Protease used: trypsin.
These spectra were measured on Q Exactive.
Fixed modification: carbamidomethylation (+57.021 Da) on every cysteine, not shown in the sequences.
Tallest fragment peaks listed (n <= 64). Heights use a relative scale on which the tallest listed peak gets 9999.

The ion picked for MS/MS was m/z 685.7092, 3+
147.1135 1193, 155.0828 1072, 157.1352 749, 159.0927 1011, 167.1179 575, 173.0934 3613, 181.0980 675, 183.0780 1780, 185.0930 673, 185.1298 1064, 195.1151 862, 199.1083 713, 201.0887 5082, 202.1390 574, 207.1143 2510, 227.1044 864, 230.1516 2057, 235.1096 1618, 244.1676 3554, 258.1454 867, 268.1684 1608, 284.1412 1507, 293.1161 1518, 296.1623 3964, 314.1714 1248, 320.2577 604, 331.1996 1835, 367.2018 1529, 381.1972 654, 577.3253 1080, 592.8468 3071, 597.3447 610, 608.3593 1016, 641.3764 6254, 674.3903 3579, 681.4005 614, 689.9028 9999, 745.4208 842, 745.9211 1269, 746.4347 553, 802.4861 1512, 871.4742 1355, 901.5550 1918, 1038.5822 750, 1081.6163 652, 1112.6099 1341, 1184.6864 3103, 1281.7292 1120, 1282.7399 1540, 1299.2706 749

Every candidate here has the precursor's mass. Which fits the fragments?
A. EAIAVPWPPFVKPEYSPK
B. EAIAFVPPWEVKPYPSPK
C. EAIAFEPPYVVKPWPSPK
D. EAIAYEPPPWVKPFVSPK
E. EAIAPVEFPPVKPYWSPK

Candidate D, EAIAYEPPPWVKPFVSPK. Matches (b and y ions) = 6 for A, 7 for B, 6 for C, 14 for D and 6 for E.

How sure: confident, 99%
Peak annotations: 147.11 -> y1, 157.14 -> internal AI-CO, 159.09 -> imm W, 167.12 -> internal PP-CO, 173.09 -> a2, 183.08 -> b2-H2O, 185.09 -> internal SP, 185.13 -> internal AI, 195.12 -> internal PP, 199.11 -> internal EP-CO, 201.09 -> b2, 207.11 -> internal AY-CO, 227.10 -> internal EP, 235.11 -> internal AY, 244.17 -> y2, 284.14 -> internal PW, 293.12 -> internal YE, 296.16 -> b3-H2O, 314.17 -> b3, 331.20 -> y3, 367.20 -> b4-H2O, 381.20 -> internal PPW, 592.85 -> y10++, 608.36 -> internal PPWVK, 641.38 -> y11++, 674.39 -> y6, 689.90 -> y12++, 745.42 -> y13-H2O++, 745.92 -> y13-H2O++ M+1, 802.49 -> y7, 871.47 -> y15++, 901.56 -> y8, 1184.69 -> y10, 1281.73 -> y11, 1282.74 -> y11 M+1